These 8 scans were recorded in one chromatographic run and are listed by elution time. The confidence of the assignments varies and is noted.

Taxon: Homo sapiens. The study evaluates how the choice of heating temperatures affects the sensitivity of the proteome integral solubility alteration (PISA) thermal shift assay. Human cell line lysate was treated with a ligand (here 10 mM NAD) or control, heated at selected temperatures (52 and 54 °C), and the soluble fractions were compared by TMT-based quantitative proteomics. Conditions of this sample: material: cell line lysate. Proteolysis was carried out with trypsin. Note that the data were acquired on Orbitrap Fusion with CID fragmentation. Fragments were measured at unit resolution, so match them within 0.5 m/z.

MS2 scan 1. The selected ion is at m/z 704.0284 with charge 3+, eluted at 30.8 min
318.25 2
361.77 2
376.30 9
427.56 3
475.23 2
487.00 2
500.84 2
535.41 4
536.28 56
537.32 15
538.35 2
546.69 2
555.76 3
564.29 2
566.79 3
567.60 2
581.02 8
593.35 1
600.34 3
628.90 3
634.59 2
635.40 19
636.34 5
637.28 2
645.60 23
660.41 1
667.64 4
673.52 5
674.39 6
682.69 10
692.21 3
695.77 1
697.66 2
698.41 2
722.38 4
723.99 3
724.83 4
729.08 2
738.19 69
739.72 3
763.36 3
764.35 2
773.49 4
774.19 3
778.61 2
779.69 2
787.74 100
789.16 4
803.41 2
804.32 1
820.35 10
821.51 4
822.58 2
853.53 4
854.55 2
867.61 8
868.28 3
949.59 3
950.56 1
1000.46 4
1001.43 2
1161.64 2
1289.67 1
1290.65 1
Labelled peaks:
376.30  y1 +K(tmt)
536.28  y2 +C(cam)
635.40  y3 +V
318.25  y3^2
763.36  y4 +Q
820.35  y5 +G
949.59  y6 +E
555.76  y7^2 +C(cam)
628.90  y8^2 +F
593.35  b3 +(tmt)-LHL
722.38  b4 +E
361.77  b4^2
853.53  b5 +M
1000.46  b6 +F
500.84  b6^2
581.02  b7^2 +C(cam)
645.60  b8^2 +E
738.19  b10^2 +GQ
787.74  b11^2 +V
867.61  b12^2 +C(cam)
803.41  y5-17
537.32  y2 isotope
821.51  y5 isotope
854.55  b5 isotope
950.56  y6 isotope
1001.43  b6 isotope
Plausible peptides:
* (tmt)-LHLEMFC(cam)EGQVC(cam)K(tmt) isolated at M+1 (0.99)
Residues whose order the peaks leave open: L1-L3

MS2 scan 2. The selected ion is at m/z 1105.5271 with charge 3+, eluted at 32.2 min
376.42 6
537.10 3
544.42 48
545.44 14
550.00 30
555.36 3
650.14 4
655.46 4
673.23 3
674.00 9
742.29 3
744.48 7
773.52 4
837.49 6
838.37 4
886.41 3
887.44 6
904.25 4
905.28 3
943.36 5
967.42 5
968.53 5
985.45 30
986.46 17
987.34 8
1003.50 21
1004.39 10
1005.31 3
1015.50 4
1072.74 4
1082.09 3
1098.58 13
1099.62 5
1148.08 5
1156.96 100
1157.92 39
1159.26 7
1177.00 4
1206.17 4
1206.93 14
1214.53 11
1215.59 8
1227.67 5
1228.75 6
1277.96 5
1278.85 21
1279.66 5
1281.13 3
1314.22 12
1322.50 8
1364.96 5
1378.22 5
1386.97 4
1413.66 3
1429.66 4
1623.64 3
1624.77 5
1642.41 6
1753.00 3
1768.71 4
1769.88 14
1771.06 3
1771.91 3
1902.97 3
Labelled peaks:
376.42  y1 +K(tmt)
544.42  y3 +PA
744.48  y5 +AE
1098.58  y8 +PQE
550.00  y8^2
1227.67  y9 +E
1413.66  y11 +DA
837.49  y13^2 +EM
1072.74  y17^2
1156.96  y19^2 +PA
1206.17  y20^2 +V
1003.50  b10
1429.66  b14
655.46  y4-18
742.29  b7-18
985.45  b10-18
545.44  y3 isotope
986.46  b10-18 isotope
1004.39  b10 isotope
1099.62  y8 isotope
Plausible peptides:
* TEVEETAGSVPAEELVEMDAEPQEAEPAK(tmt) (0.99)
Residues whose order the peaks leave open: T1-S9, P11-A12, L15-V16, E17-M18, D19-A20, P22-E24, A25-E26, P27-A28

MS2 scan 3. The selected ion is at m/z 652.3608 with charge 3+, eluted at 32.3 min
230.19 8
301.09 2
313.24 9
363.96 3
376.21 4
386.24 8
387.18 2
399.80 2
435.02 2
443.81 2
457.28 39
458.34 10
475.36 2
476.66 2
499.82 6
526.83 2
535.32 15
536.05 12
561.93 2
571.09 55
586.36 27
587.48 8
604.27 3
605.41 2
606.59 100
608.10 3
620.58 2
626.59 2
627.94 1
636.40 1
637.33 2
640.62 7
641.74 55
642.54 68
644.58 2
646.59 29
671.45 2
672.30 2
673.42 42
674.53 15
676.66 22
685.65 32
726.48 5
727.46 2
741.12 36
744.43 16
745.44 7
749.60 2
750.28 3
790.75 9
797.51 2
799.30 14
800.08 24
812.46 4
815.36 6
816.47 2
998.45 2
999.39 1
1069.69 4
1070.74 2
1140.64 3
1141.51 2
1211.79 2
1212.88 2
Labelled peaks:
376.21  y1 +K(tmt)
604.27  y3 +EV
673.42  y4 +S(-h2o)
744.43  y5 +A
815.36  y6 +A
685.65  y11^2
750.28  y12^2 +E
457.28  b2 +(tmt)-NL
586.36  b3 +E
812.46  b5 +PE
998.45  b6 +W
1069.69  b7 +A
535.32  b7^2
1140.64  b8 +A
571.09  b8^2
606.59  b9^2 +A
641.74  b10^2 +A
741.12  b12^2 +S(-h2o)E
790.75  b13^2 +V
726.48  y5-18
561.93  b8-18^2
676.66  b11^2 or y11-18^2
646.59  p-18^3
458.34  b2 isotope
587.48  b3 isotope
674.53  y4 isotope
727.46  y5-18 isotope
745.44  y5 isotope
816.47  y6 isotope
999.39  b6 isotope
1070.74  b7 isotope
Plausible peptides:
* (tmt)-NLEPEWAAAAS(-h2o)EVK(tmt) (0.90)
Residues whose order the peaks leave open: N1-L2, P4-E5

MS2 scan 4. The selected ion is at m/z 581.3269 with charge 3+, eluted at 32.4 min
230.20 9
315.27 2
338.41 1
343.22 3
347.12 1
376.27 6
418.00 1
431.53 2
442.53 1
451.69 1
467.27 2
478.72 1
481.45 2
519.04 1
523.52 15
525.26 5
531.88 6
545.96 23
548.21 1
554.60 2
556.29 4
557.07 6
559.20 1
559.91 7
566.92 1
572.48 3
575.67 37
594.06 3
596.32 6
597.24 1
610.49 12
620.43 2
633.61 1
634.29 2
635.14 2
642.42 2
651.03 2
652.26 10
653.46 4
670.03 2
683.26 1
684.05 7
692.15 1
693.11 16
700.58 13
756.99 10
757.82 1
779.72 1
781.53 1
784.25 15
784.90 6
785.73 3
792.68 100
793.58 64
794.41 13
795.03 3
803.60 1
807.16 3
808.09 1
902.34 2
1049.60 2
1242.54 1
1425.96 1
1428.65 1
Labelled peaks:
376.27  y1 +K(tmt)
523.52  y2 +F
652.26  y3 +E
525.26  y6^2 +FVE(na)
594.06  y7^2 +H
700.58  y9^2 +VN
467.27  y9^3
343.22  b1 +(tmt)-L
556.29  b3 +VN
693.11  b4 +H
545.96  b7^2 +FVE(na)
610.49  b8^2 +E
684.05  b9^2 +F
634.29  y3-18
315.27  a1
575.67  p-18^3
Plausible peptides:
* (tmt)-LVNHFVEEFK(tmt) with a sodium ion in place of a proton (+21.982 Da) (unlocalised) (0.90)

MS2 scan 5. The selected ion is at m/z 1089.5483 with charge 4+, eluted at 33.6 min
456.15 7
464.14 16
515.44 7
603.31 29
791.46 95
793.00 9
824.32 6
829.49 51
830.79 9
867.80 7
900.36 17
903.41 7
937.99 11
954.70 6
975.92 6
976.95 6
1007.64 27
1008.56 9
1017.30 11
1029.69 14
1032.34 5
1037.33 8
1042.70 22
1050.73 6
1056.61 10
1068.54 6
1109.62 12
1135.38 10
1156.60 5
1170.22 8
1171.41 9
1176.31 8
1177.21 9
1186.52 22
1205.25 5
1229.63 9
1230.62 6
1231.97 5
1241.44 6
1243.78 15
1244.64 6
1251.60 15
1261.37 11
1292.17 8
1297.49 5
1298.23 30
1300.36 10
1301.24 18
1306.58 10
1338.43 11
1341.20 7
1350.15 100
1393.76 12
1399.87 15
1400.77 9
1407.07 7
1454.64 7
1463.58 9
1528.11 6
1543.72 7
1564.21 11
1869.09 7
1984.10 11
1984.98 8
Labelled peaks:
464.14  y4
824.32  y8
1306.58  y12
830.79  y15^2 +PTR
1007.64  y18^2 +PQQ
1186.52  y19^2 +K(tmt)
791.46  y19^3
1243.78  y20^2 +D
1301.24  y21^2 +D
867.80  y21^3
1350.15  y22^2 +P
937.99  y23^3 +L
1463.58  y24^2 +N
975.92  y24^3
1528.11  y25^2 +E
1042.70  y26^3 +A
1109.62  y28^3 +AE
1251.60  y32^3
456.15  b2 +(tmt)-LL
603.31  b3 +F
829.49  b5 +PE
1029.69  b7 +AE
515.44  b7^2
1229.63  b9 +AE
1543.72  b12 +AEN
1869.09  b15 +LPD
1984.10  b16 +D
1171.41  b17^2 +K(tmt)
1017.30  b23^3
1177.21  y19-18^2
900.36  b6 or y22^3
1230.62  b9 isotope
1984.98  b16 isotope
Plausible peptides:
* (tmt)-LLFPEAEAEAENLPDDK(tmt)PQQPTRPQEQSTGDTMGR isolated at M+1 (0.95)
Residues whose order the peaks leave open: L1-L2, P4-E5, A6-E7, A8-E9, P18-Q20, P21-R23, P24-Q27, S28-D31, T32-R35

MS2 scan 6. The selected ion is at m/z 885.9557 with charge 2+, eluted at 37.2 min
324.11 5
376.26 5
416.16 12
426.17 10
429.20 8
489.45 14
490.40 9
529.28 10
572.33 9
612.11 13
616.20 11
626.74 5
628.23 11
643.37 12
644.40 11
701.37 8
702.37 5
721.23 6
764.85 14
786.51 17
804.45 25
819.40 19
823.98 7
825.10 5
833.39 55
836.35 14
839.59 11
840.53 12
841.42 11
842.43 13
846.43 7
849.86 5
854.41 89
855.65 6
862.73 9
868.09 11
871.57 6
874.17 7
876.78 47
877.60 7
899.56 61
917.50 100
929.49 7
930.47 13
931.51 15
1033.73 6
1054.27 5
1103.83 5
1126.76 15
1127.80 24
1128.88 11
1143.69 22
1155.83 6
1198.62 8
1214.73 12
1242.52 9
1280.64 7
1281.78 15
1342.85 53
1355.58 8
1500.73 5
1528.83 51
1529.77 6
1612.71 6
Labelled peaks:
429.20  y3 +WHS
628.23  y5 +AQ
854.41  y7 +PE
1242.52  y11
1355.58  y12 +L
416.16  b1 +(tmt)-W
529.28  b2 +L
804.45  b5 +STS
917.50  b6 +I
1143.69  b8 +PE
1214.73  b9 +A
1342.85  b10 +Q
1528.83  b11 +W
833.39  b12^2 +H
836.35  y7-18
786.51  b5-18
899.56  b6-18
1500.73  a11
876.78  p-18^2
1529.77  b11 isotope
Plausible peptides:
* (tmt)-WLSTSIPEAQWHS (0.99)
Cleavage: one end was not made by the enzyme | Residues whose order the peaks leave open: S3-S5, P7-E8

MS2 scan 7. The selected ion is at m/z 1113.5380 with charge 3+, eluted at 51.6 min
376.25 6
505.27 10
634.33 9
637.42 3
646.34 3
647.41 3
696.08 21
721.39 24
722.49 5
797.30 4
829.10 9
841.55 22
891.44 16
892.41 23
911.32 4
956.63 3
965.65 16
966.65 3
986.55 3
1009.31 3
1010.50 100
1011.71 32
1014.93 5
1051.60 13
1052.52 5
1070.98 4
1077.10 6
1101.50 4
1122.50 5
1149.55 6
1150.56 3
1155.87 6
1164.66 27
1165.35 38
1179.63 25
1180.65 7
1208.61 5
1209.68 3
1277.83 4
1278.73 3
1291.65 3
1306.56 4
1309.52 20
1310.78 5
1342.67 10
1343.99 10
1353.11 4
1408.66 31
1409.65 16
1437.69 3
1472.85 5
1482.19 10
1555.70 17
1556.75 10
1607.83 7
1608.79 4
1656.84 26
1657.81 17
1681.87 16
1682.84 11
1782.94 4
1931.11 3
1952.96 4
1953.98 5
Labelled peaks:
376.25  y1 +K(tmt)
634.33  y3 +EE
721.39  y4 +S
891.44  y6 +GL
1051.60  y7 +C(cam)
1122.50  y8 +A
1179.63  y9 +G
1342.67  y10 +Y
1681.87  y13 +PLE
841.55  y13^2
1782.94  y14 +T
892.41  y14^2
965.65  y15^2 +F
1014.93  y16^2 +V
1164.66  y19^2 +PTT
797.30  b4
911.32  b5 +N
1010.50  b6 +V
1208.61  b8 +PT
1309.52  b9 +T
1408.66  b10 +V
1555.70  b11 +F
1656.84  b12 +T
829.10  b12^2
1353.11  b22^2
956.63  y15-18^2
1291.65  b9-18
1070.98  b16-18^2
1472.85  b24-18^2
505.27  b2 or y2
722.49  y4 isotope
1052.52  y7 isotope
1180.65  y9 isotope
1209.68  b8 isotope
1409.65  b10 isotope
1556.75  b11 isotope
1657.81  b12 isotope
1682.84  y13 isotope
Plausible peptides:
* (tmt)-C(cam)DYENVPTTVFTPLEYGAC(cam)GLSEEK(tmt) isolated at M+1 (0.75)

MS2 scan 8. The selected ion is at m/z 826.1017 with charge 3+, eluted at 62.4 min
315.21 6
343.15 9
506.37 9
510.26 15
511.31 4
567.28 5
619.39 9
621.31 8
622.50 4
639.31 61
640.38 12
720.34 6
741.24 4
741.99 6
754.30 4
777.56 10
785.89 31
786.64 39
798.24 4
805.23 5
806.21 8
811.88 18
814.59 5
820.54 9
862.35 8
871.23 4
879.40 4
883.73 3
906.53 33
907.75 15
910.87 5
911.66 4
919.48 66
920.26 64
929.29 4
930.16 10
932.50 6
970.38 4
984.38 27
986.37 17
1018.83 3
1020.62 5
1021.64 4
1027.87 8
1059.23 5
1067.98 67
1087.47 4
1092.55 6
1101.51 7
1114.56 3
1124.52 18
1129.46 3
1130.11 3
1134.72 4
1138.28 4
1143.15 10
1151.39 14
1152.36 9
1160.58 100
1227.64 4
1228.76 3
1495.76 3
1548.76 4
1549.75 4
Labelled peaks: none made
Plausible peptides: no confident match